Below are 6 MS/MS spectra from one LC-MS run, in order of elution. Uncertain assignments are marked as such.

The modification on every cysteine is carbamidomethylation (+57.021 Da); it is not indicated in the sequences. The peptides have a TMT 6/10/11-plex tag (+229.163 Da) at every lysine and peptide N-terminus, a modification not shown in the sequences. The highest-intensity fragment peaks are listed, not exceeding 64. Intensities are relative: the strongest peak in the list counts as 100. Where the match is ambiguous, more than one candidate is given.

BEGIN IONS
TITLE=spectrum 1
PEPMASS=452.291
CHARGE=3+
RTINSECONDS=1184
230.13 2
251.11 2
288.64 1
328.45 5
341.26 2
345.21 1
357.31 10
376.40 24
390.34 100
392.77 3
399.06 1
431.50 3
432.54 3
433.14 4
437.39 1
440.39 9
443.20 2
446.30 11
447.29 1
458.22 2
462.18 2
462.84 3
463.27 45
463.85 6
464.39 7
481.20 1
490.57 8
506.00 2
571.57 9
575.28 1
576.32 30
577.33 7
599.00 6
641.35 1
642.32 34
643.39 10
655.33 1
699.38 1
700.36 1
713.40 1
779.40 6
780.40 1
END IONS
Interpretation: DLIAHISK, 99%
Matched peaks: 376.40 y1, 463.27 y2, 576.32 y3, 713.40 y4, 357.31 y4++, 392.77 y5++, 506.00 y7++, 642.32 b4, 779.40 b5, 390.34 b5++, 440.39 y6-H2O++, 577.33 y3 M+1, 643.39 b4 M+1, 780.40 b5 M+1

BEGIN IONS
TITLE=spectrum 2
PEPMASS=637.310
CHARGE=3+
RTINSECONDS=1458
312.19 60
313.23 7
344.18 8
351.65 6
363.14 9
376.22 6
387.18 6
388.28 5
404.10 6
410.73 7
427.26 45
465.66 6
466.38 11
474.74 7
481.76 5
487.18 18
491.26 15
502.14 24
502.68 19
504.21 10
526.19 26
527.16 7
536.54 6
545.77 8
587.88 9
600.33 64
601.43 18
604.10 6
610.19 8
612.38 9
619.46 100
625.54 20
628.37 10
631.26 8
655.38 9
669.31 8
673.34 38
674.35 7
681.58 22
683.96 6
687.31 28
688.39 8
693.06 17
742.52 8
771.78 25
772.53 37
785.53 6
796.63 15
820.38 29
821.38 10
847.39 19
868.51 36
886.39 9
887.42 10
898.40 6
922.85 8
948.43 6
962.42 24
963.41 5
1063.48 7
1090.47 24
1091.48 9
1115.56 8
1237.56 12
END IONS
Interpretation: DAALSCDQFFVN(+0.98)HR, 98%
Matched peaks: 312.19 y2, 427.26 y3, 526.19 y4, 673.34 y5, 820.38 y6, 410.73 y6++, 948.43 y7, 474.74 y7++, 1063.48 y8, 612.38 y9++, 487.18 b3, 600.33 b4, 687.31 b5, 344.18 b5++, 847.39 b6, 962.42 b7, 481.76 b7++, 1090.47 b8, 545.77 b8++, 1237.56 b9, 619.46 b9++, 693.06 b10++, 742.52 b11++, 868.51 b13++, 669.31 b5-H2O, 683.96 b10-H2O++, 631.26 parent-H2O+++, 527.16 y4 M+1, 601.43 b4 M+1, 674.35 y5 M+1, 688.39 b5 M+1, 821.38 y6 M+1, 963.41 b7 M+1, 1091.48 b8 M+1

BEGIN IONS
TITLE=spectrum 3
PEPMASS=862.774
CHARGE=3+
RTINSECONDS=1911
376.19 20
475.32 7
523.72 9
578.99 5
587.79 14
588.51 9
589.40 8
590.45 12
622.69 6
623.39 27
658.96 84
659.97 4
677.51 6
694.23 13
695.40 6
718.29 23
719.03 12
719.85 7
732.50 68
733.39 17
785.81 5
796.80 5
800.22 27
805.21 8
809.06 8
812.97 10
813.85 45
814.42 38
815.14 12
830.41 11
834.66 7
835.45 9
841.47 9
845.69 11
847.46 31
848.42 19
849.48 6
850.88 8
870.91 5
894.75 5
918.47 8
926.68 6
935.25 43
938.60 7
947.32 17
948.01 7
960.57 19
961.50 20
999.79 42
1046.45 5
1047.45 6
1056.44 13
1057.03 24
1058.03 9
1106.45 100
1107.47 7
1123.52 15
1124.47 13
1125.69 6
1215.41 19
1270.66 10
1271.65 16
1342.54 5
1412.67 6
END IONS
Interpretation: YGEN(+0.98)SHQQAAFYIEENVK, 90%
Matched peaks: 376.19 y1, 475.32 y2, 718.29 y4, 847.46 y5, 960.57 y6, 1123.52 y7, 1270.66 y8, 1412.67 y10, 947.32 y14++, 694.23 b4, 918.47 b6, 1046.45 b7, 523.72 b7++, 587.79 b8++, 623.39 b9++, 658.96 b10++, 732.50 b11++, 813.85 b12++, 935.25 b14++, 999.79 b15++, 1056.44 b16++, 1106.45 b17++, 830.41 y5-NH3, 1047.45 b16-H2O++, 695.40 b4 M+1, 848.42 y5 M+1, 1124.47 y7 M+1

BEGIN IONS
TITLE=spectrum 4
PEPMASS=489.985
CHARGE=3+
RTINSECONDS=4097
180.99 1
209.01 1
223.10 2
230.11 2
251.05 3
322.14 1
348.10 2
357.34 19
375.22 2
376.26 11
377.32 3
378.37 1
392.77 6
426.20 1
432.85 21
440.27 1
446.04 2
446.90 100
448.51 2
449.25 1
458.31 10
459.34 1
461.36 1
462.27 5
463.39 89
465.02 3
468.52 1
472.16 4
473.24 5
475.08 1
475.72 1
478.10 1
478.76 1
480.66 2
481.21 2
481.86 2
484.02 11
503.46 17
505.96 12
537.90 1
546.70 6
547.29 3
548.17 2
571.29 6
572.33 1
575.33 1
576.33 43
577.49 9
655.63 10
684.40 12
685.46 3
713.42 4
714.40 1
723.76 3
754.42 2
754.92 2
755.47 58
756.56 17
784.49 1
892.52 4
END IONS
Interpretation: LDLIAHISK, 99%
Matched peaks: 376.26 y1, 463.39 y2, 576.33 y3, 713.42 y4, 357.34 y4++, 784.49 y5, 392.77 y5++, 505.96 y7++, 458.31 b2, 571.29 b3, 684.40 b4, 755.47 b5, 892.52 b6, 446.90 b6++, 503.46 b7++, 547.29 b8++, 484.02 parent-H2O+++, 377.32 y1 M+1, 459.34 b2 M+1, 572.33 b3 M+1, 577.49 y3 M+1, 685.46 b4 M+1, 714.40 y4 M+1, 756.56 b5 M+1

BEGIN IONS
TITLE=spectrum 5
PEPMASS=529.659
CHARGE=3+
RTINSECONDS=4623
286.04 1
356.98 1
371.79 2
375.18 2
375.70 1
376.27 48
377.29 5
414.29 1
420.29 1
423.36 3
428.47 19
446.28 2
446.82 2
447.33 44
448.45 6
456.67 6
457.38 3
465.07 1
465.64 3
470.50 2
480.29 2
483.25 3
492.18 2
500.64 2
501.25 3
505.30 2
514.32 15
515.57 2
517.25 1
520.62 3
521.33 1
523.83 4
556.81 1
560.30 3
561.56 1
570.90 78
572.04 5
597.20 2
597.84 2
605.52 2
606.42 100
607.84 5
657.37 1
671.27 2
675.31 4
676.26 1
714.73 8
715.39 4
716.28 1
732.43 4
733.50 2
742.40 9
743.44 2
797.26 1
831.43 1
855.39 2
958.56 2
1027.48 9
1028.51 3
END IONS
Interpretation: NN(+0.98)VLALGDLAK, 50% or N(+0.98)NVLALGDLAK, 45%
Same sequence; the site is what is uncertain.
Matched peaks for the first candidate: 376.27 y1, 447.33 y2, 560.30 y3, 675.31 y4, 732.43 y5, 423.36 y6++, 515.57 y8++, 742.40 b5, 371.79 b5++, 855.39 b6, 428.47 b6++, 456.67 b7++, 1027.48 b8, 514.32 b8++, 570.90 b9++, 606.42 b10++, 715.39 y5-NH3, 377.29 y1 M+1, 448.45 y2 M+1, 676.26 y4 M+1, 716.28 y5-NH3 M+1, 733.50 y5 M+1, 743.44 b5 M+1, 1028.51 b8 M+1

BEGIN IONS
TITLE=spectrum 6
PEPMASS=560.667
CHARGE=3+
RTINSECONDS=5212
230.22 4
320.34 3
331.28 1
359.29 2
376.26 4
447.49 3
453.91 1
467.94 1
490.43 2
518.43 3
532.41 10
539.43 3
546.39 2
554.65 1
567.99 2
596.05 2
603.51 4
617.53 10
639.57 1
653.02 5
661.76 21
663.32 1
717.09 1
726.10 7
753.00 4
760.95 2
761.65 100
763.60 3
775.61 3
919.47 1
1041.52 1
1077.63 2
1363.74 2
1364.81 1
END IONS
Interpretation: none found

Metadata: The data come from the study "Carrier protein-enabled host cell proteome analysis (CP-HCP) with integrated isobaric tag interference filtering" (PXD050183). The sample originates from Escherichia coli. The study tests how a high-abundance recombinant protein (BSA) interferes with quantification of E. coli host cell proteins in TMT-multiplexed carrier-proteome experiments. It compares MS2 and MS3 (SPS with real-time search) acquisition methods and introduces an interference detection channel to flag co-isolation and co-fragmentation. Sample details: strain: DH5-alpha; material: cell lysate digest; medium: LB broth. Protease: trypsin. Mass spectrometer Orbitrap Fusion, fragmentation CID. The fragment scans are low resolution (about ±0.5 m/z).